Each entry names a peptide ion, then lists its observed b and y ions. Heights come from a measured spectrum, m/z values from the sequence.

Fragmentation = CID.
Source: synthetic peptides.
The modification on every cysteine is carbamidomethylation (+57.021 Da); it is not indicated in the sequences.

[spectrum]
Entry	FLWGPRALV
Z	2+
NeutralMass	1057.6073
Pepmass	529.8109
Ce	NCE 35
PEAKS
231.170 9 y2; 261.160 34 b2; 379.211 1 b6^2; 399.735 93 y7^2; 414.729 19 b7^2
447.239 24 b3; 456.277 4 y8^2; 458.309 10 y4; 471.271 100 b8^2; 504.261 25 b4
555.361 35 y5; 612.383 61 y6; 757.414 3 b6; 798.462 91 y7; 828.452 14 b7
911.546 2 y8; 941.536 14 b8

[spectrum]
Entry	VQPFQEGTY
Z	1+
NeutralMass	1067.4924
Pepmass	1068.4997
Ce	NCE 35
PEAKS
597.251 3 y5; 600.314 4 b5; 729.357 7 b6; 786.378 4 b7; 841.373 100 y7
887.426 16 b8

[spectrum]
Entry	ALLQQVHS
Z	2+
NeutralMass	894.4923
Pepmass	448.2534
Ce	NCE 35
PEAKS
185.128 38 b2; 243.109 15 y2; 298.213 26 b3; 299.651 5 y5^2; 342.177 17 y3
356.193 100 y6^2; 395.732 17 b7^2; 412.735 13 y7^2; 426.271 20 b4; 470.236 24 y4
554.330 11 b5; 598.294 53 y5; 653.398 12 b6; 711.378 78 y6; 790.457 3 b7

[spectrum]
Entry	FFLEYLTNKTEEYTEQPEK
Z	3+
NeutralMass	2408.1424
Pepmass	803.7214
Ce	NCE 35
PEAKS
251.137 1 y4^2; 276.155 2 y2; 295.144 12 b2; 366.182 2 y6^2; 373.208 38 y3
408.228 7 b3; 447.714 8 y7^2; 501.267 17 y4; 512.235 5 y8^2; 537.271 9 b4
576.756 2 y9^2; 578.805 7 b9^2; 627.280 6 y10^2; 629.329 13 b10^2; 630.309 46 y5
691.328 10 y11^2; 693.851 24 b11^2; 700.334 18 b5; 731.357 74 y6; 748.349 26 y12^2
758.372 61 b12^2; 813.418 14 b6; 839.904 32 b13^2; 855.415 34 y14^2; 890.427 33 b14^2
894.420 45 y7; 914.466 9 b7; 936.947 62 y15^2; 954.949 27 b15^2; 1001.468 57 y16^2
1018.978 72 b16^2; 1023.463 33 y8; 1028.509 8 b8; 1058.010 100 y17^2; 1067.504 6 b17^2
1132.026 20 b18^2; 1152.505 17 y9; 1156.604 8 b9; 1253.553 9 y10; 1257.651 6 b10
1386.694 10 b11; 1515.737 12 b12; 1678.800 3 b13

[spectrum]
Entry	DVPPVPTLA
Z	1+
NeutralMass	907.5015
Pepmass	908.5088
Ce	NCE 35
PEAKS
401.239 17 y4; 508.277 4 b5; 597.361 1 y6; 605.329 3 b6; 694.413 100 y7
706.377 4 b7; 793.482 1 y8; 819.461 29 b8